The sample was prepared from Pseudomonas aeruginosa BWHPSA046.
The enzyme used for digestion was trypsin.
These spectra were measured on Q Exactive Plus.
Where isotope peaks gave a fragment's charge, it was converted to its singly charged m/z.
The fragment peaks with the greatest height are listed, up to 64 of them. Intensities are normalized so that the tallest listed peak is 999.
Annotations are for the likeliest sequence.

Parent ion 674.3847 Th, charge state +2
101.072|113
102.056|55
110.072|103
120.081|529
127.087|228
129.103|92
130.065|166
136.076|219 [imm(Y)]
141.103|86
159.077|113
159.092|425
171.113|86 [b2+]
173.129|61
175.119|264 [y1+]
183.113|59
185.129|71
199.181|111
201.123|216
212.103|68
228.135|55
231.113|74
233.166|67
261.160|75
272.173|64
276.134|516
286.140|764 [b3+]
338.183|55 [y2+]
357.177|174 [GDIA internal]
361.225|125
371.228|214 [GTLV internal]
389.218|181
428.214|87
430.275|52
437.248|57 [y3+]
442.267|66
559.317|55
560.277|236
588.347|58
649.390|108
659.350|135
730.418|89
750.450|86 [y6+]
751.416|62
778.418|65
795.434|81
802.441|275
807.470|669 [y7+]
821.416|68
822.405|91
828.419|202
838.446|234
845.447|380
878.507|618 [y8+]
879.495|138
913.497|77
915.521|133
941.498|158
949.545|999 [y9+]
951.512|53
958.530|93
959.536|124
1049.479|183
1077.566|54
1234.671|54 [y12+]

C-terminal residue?
Arginine (R)

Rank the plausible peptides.
1. LGDIAAGTLVVYR [confident]

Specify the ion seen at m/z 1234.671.
Peak at m/z 1234.671, assigned y12+: the last 12 residues (GDIAAGTLVVYR), charge 1+.

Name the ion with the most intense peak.
The ion y9+ accounts for m/z 949.545: the last 9 residues (AAGTLVVYR), charge 1+.

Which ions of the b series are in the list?
b2 and b3.

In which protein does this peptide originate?
RDD family protein (DT376_12670, A0A367MBC2), residues 172 to 184 (other genes whose proteins hold it: 7).